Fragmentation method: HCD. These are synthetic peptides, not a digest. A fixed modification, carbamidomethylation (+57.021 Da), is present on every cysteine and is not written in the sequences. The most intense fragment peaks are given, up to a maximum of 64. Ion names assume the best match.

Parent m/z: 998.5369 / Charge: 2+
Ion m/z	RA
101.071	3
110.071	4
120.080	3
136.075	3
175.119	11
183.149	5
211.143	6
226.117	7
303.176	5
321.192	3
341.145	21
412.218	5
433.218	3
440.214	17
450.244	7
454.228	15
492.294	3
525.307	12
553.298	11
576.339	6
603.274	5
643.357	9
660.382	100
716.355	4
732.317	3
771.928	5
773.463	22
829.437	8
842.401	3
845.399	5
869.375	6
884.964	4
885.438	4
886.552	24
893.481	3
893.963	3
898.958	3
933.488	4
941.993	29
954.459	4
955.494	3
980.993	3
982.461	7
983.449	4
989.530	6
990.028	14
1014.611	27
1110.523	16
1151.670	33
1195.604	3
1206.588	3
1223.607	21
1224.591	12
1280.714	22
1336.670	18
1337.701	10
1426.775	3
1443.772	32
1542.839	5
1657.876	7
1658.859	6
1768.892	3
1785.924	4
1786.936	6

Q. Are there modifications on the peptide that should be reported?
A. None.

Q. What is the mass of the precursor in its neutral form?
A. 1995.059 Da, obtained as 2 × (m/z − 1.00728).

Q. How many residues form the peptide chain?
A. 16 residues in total.

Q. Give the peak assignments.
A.
* 101.071 = imm Q
* 110.071 = imm H
* 120.080 = imm F
* 136.075 = imm Y
* 175.119 = y1
* 183.149 = a2
* 211.143 = b2
* 226.117 = internal PQ
* 303.176 = y2
* 321.192 = b3-H2O
* 341.145 = internal PQD
* 433.218 = y3-NH3
* 440.214 = internal PQDV
* 450.244 = y3
* 454.228 = b4
* 492.294 = internal HQLI
* 553.298 = b5
* 576.339 = y9++
* 603.274 = internal PQDVY
* 643.357 = y5-NH3
* 660.382 = y5
* 716.355 = b6
* 732.317 = internal PQDVYE
* 771.928 = y12++
* 773.463 = y6
* 829.437 = y13++
* 845.399 = b7
* 884.964 = y14-NH3++
* 886.552 = y7
* 893.481 = y14++
* 933.488 = y15-NH3++
* 941.993 = y15++
* 982.461 = b8
* 989.530 = precursor-H2O++
* 990.028 = precursor-NH3++
* 1014.611 = y8
* 1110.523 = b9
* 1151.670 = y9
* 1195.604 = a10
* 1206.588 = b10-NH3
* 1223.607 = b10
* 1280.714 = y10
* 1336.670 = b11
* 1443.772 = y11
* 1542.839 = y12
* 1657.876 = y13
* 1768.892 = y14-NH3
* 1785.924 = y14
* 1786.936 = y14 M+1

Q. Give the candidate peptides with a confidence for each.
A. LPQDVYEHQLIPLFQR - 0.99